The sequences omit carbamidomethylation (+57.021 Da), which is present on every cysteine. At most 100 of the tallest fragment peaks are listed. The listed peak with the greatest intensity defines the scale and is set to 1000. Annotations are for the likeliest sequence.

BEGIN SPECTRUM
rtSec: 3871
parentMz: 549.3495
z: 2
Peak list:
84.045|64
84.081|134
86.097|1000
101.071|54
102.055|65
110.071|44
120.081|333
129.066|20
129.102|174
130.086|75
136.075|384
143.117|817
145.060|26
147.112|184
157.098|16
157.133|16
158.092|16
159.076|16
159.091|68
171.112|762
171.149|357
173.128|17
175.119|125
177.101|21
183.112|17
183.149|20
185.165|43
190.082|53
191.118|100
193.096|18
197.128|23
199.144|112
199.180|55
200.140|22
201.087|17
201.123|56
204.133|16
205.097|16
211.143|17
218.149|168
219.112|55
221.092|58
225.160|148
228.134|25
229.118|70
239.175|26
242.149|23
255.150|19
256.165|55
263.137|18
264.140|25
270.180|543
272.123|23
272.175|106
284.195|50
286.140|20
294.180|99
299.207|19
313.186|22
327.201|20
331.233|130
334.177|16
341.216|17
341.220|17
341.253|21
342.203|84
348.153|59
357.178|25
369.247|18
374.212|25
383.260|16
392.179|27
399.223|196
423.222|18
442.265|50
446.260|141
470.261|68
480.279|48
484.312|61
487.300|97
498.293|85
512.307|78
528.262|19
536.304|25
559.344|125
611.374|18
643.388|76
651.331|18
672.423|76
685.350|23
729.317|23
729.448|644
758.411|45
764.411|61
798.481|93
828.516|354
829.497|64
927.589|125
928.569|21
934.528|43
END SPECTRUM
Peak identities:
84.081: imm K-17
86.097: imm L/I
129.102: y1-18
130.086: y1-17
143.117: a2
147.112: y1
157.098: internal VG
171.112: b2
171.149: internal VV-28
199.144: internal VV
200.140: y2-18
201.123: y2-17
218.149: y2
229.118: internal LD
256.165: internal VVG
270.180: b3
284.195: internal GLL
331.233: y3
341.253: a4
342.203: internal LLD
369.247: b4
399.223: internal GLLD
446.260: y4
559.344: y5
672.423: y6
729.448: y7
828.516: y8
927.589: y9
Top hit: GIVVGLLDIAK
Certainty: near certain, 99%
Chemical formula: C51H92N12O14; Monoisotopic mass: 1096.6856 Da; Precursor error: -1.0 ppm; Neutral mass: 1096.684 Da; Order not shown by the fragments: G1-I2

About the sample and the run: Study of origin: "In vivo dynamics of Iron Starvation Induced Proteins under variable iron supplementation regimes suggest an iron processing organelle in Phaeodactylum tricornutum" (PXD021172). The material is from Phaeodactylum tricornutum. Enzyme used for proteolysis: trypsin. For these measurements the instrument was Q Exactive Plus.